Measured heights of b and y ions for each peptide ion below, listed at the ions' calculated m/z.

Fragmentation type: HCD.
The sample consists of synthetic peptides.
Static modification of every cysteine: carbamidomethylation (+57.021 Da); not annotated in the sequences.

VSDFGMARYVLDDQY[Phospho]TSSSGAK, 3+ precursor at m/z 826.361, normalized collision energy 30
* 147.113 = 15% <y1>
* 187.108 = 45% <b2>
* 218.150 = 9% <y2>
* 275.171 = 17% <y3>
* 302.135 = 51% <b3>
* 362.203 = 23% <y4>
* 432.705 = 5% <b8^2+>
* 449.235 = 17% <y5>
* 504.705 = 9% <y9^2+>
* 506.225 = 5% <b5>
* 514.237 = 10% <b9^2+>
* 536.267 = 32% <y6>
* 562.219 = 7% <y10^2+>
* 619.732 = 5% <y11^2+>
* 637.315 = 53% <y7>
* 864.403 = 12% <b8>
* 880.345 = 54% <y8>
* 885.391 = 13% <y15^2+>
* 920.909 = 33% <y16^2+>
* 986.430 = 26% <y17^2+>
* 1008.403 = 19% <y9>
* 1014.940 = 100% <y18^2+>
* 1027.467 = 23% <b9>
* 1088.474 = 60% <y19^2+>
* 1123.430 = 30% <y10>
* 1126.535 = 21% <b10>
* 1145.988 = 66% <y20^2+>
* 1189.504 = 69% <y21^2+>
* 1238.457 = 28% <y11>
* 1351.541 = 14% <y12>
* 1354.646 = 8% <b12>

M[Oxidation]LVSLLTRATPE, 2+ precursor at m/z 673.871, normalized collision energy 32
* 148.060 = 1% <y1>
* 245.113 = 100% <y2>
* 261.127 = 60% <b2>
* 346.161 = 5% <y3>
* 360.195 = 65% <b3>
* 447.227 = 4% <b4>
* 465.776 = 4% <b8^2+>
* 501.294 = 3% <b9^2+>
* 551.818 = 1% <b10^2+>
* 560.311 = 1% <b5>
* 573.299 = 4% <y5>
* 674.347 = 14% <y6>
* 787.431 = 20% <y7>
* 900.515 = 12% <y8>
* 930.544 = 1% <b8>
* 987.547 = 60% <y9>
* 1001.581 = 2% <b9>
* 1086.615 = 33% <y10>
* 1102.629 = 17% <b10>
* 1199.699 = 3% <y11>

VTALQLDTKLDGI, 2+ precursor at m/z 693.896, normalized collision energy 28
* 132.102 = 9% <y1>
* 189.123 = 23% <y2>
* 201.123 = 42% <b2>
* 272.160 = 47% <b3>
* 304.150 = 13% <y3>
* 385.245 = 36% <b4>
* 417.234 = 5% <y4>
* 485.782 = 3% <b9^2+>
* 501.777 = 14% <y9^2+>
* 513.303 = 27% <b5>
* 545.329 = 17% <y5>
* 558.319 = 14% <y10^2+>
* 593.838 = 5% <y11^2+>
* 599.838 = 14% <b11^2+>
* 626.387 = 14% <b6>
* 628.348 = 8% <b12^2+>
* 644.361 = 5% <y12^2+>
* 646.377 = 38% <y6>
* 741.414 = 8% <b7>
* 761.404 = 73% <y7>
* 842.462 = 5% <b8>
* 874.488 = 100% <y8>
* 970.557 = 6% <b9>
* 1002.547 = 70% <y9>
* 1083.641 = 14% <b10>
* 1115.631 = 30% <y10>
* 1186.668 = 34% <y11>
* 1198.668 = 16% <b11>
* 1255.689 = 5% <b12>
* 1287.715 = 5% <y12>

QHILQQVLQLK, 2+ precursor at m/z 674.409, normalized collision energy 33
* 147.113 = 51% <y1>
* 260.197 = 76% <y2>
* 266.125 = 68% <b2>
* 374.709 = 5% <b6^2+>
* 379.209 = 62% <b3>
* 388.255 = 38% <y3>
* 424.243 = 11% <b7^2+>
* 480.785 = 3% <b8^2+>
* 492.293 = 14% <b4>
* 501.340 = 51% <y4>
* 600.408 = 27% <y5>
* 610.380 = 24% <y10^2+>
* 620.352 = 11% <b5>
* 728.466 = 32% <y6>
* 748.410 = 11% <b6>
* 847.478 = 11% <b7>
* 856.525 = 43% <y7>
* 960.562 = 11% <b8>
* 969.609 = 100% <y8>
* 1082.693 = 68% <y9>
* 1088.621 = 5% <b9>

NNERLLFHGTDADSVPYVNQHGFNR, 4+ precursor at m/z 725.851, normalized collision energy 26
* 175.119 = 7% <y1>
* 315.659 = 13% <y5^2+>
* 436.710 = 13% <y7^2+>
* 486.244 = 13% <y8^2+>
* 493.252 = 40% <y4>
* 512.770 = 33% <b8^2+>
* 541.281 = 20% <b9^2+>
* 591.804 = 20% <b10^2+>
* 616.302 = 100% <y10^2+>
* 630.311 = 40% <y5>
* 649.318 = 33% <b11^2+>
* 671.977 = 20% <y18^3+>
* 684.836 = 13% <b12^2+>
* 709.352 = 13% <y12^2+>
* 740.405 = 13% <b6>
* 742.350 = 33% <b13^2+>
* 758.369 = 20% <y6>
* 766.866 = 7% <y13^2+>
* 785.866 = 40% <b14^2+>
* 802.384 = 13% <y14^2+>
* 803.384 = 7% <b21^3+>
* 835.400 = 73% <b15^2+>
* 859.898 = 7% <y15^2+>
* 872.412 = 47% <y7>
* 887.473 = 33% <b7>
* 910.422 = 13% <y16^2+>
* 938.932 = 27% <y17^2+>
* 965.458 = 27% <b17^2+>
* 971.481 = 13% <y8>
* 1014.992 = 7% <b18^2+>
* 1024.532 = 7% <b8>
* 1231.597 = 33% <y10>